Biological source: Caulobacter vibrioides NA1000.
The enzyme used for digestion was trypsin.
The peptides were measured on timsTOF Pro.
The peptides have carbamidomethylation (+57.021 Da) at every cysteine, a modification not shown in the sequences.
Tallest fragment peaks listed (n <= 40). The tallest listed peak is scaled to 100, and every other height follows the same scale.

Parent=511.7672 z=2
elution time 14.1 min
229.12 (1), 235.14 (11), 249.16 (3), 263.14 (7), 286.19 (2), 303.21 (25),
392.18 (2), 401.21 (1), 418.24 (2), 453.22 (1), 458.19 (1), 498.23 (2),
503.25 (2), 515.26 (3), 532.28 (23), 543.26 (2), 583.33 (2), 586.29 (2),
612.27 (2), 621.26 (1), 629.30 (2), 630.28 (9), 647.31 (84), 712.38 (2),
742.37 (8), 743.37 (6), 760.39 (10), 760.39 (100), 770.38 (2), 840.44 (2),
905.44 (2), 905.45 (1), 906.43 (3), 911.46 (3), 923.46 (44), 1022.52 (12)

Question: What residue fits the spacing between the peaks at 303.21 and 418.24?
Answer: Observed difference: 115.03. Matching residue: aspartate (D). Residue mass: 115.03.

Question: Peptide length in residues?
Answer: Its length is 8 residues.

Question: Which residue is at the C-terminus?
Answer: R, arginine.

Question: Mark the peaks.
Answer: {"229.12": "internal ID", "235.14": "a2", "263.14": "b2", "286.19": "y2-NH3", "303.21": "y2", "392.18": "internal YID", "401.21": "y3-NH3", "418.24": "y3", "458.19": "internal IDND", "503.25": "precursor-NH3++", "515.26": "y4-NH3", "532.28": "y4", "629.30": "y5-H2O", "630.28": "y5-NH3", "647.31": "y5", "743.37": "y6-NH3", "760.39": "y6", "905.45": "y7-H2O", "906.43": "y7-NH3", "923.46": "y7", "1022.52": "precursor"}

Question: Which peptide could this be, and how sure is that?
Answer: VYIDNDKR
Confidence in the match: secure, 99%
Could also be: nothing close

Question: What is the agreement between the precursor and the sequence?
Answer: The m/z calculates to 511.7669, so the error is +0.6 ppm.